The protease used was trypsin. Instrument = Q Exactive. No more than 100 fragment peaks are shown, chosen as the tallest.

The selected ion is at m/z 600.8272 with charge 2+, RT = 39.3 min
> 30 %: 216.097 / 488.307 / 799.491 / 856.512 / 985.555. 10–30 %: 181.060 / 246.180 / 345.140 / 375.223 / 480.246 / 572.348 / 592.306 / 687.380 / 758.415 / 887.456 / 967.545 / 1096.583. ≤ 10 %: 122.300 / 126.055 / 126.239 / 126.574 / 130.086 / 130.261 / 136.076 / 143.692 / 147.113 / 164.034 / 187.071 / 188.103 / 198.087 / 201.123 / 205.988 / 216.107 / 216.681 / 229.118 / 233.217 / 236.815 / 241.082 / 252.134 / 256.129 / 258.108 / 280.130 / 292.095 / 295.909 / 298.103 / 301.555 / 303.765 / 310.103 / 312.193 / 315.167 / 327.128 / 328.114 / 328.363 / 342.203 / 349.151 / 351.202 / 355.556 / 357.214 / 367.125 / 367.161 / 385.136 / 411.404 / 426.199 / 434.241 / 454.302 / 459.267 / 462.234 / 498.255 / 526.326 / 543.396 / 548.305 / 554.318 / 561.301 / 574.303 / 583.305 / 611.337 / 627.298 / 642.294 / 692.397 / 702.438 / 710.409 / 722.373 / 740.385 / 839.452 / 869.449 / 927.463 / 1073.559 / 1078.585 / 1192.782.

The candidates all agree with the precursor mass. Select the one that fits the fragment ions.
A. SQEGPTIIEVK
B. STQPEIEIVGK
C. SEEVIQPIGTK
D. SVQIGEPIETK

A, SQEGPTIIEVK.

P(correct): 99%
Peak identities: 130.086 [y1-NH3] | 147.113 [y1] | 187.071 [int. EG] | 188.103 [a2] | 198.087 [b2-H2O] | 201.123 [int. EV-CO] | 216.097 [b2] | 229.118 [int. EV] | 246.180 [y2] | 256.129 [int. GPT] | 258.108 [int. QE] | 312.193 [int. PTI] | 327.128 [b3-H2O] | 328.114 [b3-NH3] | 342.203 [int. IEV] | 345.140 [b3] | 357.214 [y3-H2O] | 375.223 [y3] | 385.136 [b4-NH3] | 488.307 [y4] | 548.305 [y10-H2O^2] | 554.318 [int. PTIIE] | 592.306 [prec-NH3^2] | 702.438 [y6] | 799.491 [y7] | 856.512 [y8] | 967.545 [y9-H2O] | 985.555 [y9] | 1096.583 [y10-NH3]